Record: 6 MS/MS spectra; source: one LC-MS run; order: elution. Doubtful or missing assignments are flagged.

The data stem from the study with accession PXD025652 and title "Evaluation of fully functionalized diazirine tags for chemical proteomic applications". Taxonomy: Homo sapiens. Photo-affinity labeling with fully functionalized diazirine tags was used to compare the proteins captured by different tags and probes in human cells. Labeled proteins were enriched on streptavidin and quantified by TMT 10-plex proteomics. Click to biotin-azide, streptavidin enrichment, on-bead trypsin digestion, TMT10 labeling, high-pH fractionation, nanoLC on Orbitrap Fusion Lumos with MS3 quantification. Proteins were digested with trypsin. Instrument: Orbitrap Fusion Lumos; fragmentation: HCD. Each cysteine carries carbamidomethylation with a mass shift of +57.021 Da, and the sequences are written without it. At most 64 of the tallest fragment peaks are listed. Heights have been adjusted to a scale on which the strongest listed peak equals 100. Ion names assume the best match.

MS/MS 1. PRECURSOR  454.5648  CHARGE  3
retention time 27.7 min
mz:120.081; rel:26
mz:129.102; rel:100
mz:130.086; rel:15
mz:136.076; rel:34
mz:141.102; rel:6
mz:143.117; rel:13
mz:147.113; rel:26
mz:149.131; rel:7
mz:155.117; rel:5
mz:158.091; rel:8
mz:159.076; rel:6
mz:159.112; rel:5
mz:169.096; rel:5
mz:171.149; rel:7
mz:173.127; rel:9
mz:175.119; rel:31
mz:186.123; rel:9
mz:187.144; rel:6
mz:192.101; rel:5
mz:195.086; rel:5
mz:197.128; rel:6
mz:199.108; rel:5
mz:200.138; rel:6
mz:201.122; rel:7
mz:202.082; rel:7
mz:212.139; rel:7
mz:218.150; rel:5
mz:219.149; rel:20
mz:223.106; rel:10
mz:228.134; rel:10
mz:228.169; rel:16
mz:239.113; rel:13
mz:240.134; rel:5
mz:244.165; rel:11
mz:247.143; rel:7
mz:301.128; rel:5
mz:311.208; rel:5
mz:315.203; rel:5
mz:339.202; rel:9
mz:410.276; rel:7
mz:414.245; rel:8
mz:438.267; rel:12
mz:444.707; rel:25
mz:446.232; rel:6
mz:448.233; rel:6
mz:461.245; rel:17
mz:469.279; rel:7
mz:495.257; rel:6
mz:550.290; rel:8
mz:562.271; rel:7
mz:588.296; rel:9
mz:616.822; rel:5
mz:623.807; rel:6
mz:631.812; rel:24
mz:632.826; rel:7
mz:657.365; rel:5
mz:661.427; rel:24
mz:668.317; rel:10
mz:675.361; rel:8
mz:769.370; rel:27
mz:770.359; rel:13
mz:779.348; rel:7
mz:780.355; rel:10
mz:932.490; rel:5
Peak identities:
175.119: y1 +R
448.233: y3 +LC
562.271: y4 +N
675.361: y5 +L
932.490: y7 +EK
588.296: y9^2+ +NE
631.812: y10^2+ +S
158.091: y1-17
169.096: b2-18
159.112: a2
Likeliest peptide: VSNEEKLNLCR
Reliability: 0.90
Other candidates: none
Mods: only the fixed ones | Calculated monoisotopic mass: 1360.6769 Da | Species: Homo sapiens | Neutral mass: 1360.673 Da

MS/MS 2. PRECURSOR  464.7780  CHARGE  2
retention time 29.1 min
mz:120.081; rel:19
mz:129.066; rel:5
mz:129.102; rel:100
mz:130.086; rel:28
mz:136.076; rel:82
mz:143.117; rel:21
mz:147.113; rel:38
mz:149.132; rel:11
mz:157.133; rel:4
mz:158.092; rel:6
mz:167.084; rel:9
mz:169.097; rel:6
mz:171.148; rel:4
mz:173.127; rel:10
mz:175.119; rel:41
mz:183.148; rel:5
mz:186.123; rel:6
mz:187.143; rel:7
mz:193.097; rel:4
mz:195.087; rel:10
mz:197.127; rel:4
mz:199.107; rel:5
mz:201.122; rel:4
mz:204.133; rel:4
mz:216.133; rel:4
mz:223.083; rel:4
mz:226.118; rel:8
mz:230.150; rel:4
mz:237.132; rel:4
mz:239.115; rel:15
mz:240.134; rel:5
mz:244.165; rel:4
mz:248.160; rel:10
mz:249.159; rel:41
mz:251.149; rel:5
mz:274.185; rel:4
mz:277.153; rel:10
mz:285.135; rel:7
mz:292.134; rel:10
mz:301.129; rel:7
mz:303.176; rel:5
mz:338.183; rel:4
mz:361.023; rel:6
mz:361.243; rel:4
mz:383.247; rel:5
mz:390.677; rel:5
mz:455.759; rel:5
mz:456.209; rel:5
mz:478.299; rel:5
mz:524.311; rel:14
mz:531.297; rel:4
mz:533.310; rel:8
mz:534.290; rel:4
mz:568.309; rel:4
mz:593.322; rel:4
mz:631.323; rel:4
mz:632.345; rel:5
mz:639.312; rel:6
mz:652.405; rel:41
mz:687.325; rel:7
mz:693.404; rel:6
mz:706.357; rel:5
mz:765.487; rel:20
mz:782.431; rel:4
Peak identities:
147.113: y1 +K
248.160: y2 +T
361.243: y3 +L
524.311: y4 +Y
652.405: y5 +K
765.487: y6 +L
383.247: y6^2+
277.153: b2 +YL
568.309: b4 +KY
782.431: b6 +LT
129.102: y1-18
130.086: y1-17
230.150: y2-18
249.159: a2
136.076: imm Y
Likeliest peptide: YLKYLTK
Reliability: 0.99
Other candidates: none
Mods: none | Calculated monoisotopic mass: 927.5430 Da | Neutral mass: 927.541 Da

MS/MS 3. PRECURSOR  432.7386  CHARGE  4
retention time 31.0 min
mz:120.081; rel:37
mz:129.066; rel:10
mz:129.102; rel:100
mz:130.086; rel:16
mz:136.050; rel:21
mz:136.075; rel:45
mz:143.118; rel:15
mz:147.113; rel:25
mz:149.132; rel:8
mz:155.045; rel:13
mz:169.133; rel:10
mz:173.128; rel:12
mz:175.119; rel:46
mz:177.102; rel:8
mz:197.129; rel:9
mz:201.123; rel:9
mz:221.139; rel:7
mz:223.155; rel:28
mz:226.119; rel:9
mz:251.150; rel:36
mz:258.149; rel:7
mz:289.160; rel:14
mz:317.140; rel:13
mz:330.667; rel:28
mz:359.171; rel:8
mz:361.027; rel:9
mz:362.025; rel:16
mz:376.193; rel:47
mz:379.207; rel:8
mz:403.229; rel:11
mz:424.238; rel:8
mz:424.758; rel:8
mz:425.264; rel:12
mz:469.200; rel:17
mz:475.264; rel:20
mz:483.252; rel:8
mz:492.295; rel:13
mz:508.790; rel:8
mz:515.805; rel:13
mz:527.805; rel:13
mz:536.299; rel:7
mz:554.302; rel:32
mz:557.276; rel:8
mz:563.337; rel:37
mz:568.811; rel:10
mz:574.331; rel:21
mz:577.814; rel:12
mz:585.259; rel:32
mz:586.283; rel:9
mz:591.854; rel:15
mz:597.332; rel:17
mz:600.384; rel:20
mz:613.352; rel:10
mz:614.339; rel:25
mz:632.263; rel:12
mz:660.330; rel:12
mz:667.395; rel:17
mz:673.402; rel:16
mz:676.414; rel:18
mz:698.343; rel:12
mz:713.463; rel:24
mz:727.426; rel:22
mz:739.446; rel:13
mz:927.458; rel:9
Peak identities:
175.119: y1 +R
289.160: y3 +GG
376.193: y4 +S
475.264: y5 +V
574.331: y6 +V
673.402: y7 +V
515.805: y11^2+
359.171: b3 +SDR
585.259: b5 +PE
698.343: b6 +L
927.458: b9 +TGA
577.814: b11^2+ +KV
563.337: y12-18^2+
568.811: b11-18^2+
Likeliest peptide: SDRPELTGAKVVVSGGR
Reliability: 0.99
Other candidates: none
Mods: none | Calculated monoisotopic mass: 1726.9326 Da | Species: Homo sapiens | Neutral mass: 1726.925 Da

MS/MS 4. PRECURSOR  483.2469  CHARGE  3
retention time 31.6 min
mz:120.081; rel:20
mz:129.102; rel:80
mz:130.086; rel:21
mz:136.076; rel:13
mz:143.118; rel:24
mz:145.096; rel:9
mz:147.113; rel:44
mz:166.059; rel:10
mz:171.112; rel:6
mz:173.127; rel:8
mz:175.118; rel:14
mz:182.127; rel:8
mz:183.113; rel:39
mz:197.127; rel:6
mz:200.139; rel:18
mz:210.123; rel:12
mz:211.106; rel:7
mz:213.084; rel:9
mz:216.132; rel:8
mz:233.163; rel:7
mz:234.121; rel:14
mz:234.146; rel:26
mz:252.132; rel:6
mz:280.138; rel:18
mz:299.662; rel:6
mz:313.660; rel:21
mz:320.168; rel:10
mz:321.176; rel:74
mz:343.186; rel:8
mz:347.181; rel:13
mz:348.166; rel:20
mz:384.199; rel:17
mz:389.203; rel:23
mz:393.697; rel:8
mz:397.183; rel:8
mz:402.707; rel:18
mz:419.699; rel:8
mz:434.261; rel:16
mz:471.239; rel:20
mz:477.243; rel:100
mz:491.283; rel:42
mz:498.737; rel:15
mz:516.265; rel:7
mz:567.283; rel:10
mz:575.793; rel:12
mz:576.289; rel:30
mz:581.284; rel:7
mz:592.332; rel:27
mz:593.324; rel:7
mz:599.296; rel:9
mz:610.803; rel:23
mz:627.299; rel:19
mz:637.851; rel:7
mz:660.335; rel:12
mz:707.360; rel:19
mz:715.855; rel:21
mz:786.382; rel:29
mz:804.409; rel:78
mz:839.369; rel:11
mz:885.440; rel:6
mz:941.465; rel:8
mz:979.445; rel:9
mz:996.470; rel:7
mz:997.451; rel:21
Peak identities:
147.113: y1 +K
610.803: y12^2+
660.335: y13^2+ +V
941.465: b9
129.102: y1-18
130.086: y1-17
210.123: b2-18
211.106: b2-17
200.139: a2
477.243: precursor-18^3+
Likeliest peptide: QVVESVGNQM(ox)GVGK
Reliability: 0.65
Other candidates: something else 0.35
Neutral mass: 1446.719 Da

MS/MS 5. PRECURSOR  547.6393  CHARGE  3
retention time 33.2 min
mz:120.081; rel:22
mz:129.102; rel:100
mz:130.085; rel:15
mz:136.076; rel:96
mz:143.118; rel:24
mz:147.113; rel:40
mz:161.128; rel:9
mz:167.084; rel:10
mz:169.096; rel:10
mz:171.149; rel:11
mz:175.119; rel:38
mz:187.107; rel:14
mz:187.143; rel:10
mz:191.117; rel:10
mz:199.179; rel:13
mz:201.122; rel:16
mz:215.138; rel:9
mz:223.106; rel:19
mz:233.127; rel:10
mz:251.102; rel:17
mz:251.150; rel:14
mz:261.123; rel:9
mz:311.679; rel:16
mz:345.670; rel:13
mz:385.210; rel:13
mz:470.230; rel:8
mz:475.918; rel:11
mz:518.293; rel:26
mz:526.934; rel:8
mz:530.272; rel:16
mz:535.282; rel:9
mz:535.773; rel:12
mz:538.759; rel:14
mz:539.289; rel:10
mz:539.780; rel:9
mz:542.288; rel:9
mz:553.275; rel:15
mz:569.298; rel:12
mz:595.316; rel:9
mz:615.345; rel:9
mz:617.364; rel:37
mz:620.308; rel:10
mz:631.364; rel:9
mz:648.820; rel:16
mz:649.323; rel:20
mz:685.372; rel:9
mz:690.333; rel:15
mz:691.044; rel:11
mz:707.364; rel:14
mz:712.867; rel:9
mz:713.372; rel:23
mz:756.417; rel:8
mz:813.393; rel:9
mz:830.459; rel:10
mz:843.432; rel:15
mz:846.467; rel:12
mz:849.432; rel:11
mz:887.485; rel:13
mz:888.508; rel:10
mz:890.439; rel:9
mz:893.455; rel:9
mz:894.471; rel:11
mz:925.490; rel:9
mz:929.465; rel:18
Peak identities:
175.119: y1 +R
518.293: y4 +TIE
617.364: y5 +V
830.459: y8 +GGV
887.485: y9 +G
925.490: b11
756.417: y7-17
191.117: b4-18^2+
Likeliest peptide: VNGKAGNLGGGVVTIER
Reliability: 0.90
Other candidates: none
Mods: none | Calculated monoisotopic mass: 1639.9006 Da | Species: Homo sapiens | Neutral mass: 1639.896 Da

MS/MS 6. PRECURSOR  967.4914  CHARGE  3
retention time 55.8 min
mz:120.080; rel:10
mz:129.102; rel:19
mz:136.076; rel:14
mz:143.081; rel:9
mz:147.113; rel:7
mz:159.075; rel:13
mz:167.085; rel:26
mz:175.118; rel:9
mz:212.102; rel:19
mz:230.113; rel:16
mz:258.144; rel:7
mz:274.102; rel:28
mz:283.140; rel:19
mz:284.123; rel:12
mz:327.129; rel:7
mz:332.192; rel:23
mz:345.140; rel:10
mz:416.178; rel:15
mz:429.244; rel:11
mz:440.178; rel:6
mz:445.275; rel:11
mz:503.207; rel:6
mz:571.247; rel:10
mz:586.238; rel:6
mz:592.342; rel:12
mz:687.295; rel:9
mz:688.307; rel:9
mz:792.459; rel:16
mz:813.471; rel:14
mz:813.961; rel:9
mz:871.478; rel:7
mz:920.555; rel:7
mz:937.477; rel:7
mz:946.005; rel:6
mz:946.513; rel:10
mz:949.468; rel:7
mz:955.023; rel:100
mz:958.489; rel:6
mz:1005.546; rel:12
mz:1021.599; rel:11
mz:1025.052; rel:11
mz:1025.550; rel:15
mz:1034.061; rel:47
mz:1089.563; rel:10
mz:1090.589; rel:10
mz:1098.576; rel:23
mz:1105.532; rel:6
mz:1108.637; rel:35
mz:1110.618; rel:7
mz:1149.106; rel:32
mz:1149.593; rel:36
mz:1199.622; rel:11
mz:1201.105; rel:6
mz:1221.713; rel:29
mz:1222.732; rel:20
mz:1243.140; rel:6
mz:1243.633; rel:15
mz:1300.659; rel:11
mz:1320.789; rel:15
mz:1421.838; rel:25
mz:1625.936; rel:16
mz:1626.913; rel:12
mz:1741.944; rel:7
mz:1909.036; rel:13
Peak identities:
147.113: y1 +K
332.192: y3 +GQ
445.275: y4 +L
592.342: y5 +F
792.459: y7 +SL
920.555: y8 +K
1021.599: y9 +T
1108.637: y10 +S
1221.713: y11 +L
1320.789: y12 +V
1421.838: y13 +T
1625.936: y15 +GF
813.471: y15^2+
1909.036: y18 +PAD
955.023: y18^2+
1005.546: y19^2+ +T
1034.061: y20^2+ +G
1098.576: y21^2+ +E
1149.106: y22^2+ +T
1199.622: y23^2+ +T
1243.140: y24^2+ +S
1300.659: y25^2+ +D
143.081: b2 +AA
230.113: b3 +S
416.178: b5 +AD
503.207: b6 +S
129.102: y1-18
258.144: y2-17
946.005: y18-18^2+
946.513: y18-17^2+
1025.052: y20-18^2+
1025.550: y20-17^2+
1089.563: y21-18^2+
212.102: b3-18
283.140: b4-18
586.238: b7-18
687.295: b8-18
159.075: internal AS
274.102: internal SAD
284.123: internal PAD
345.140: internal ASAD
120.080: imm F
1243.633: y24^2+ 13C
Likeliest peptide: AASADSTTEGTPADGFTVLSTKSLFLGQK
Reliability: 0.99
Other candidates: none
Mods: none | Calculated monoisotopic mass: 2899.4451 Da | Species: Homo sapiens | Neutral mass: 2899.452 Da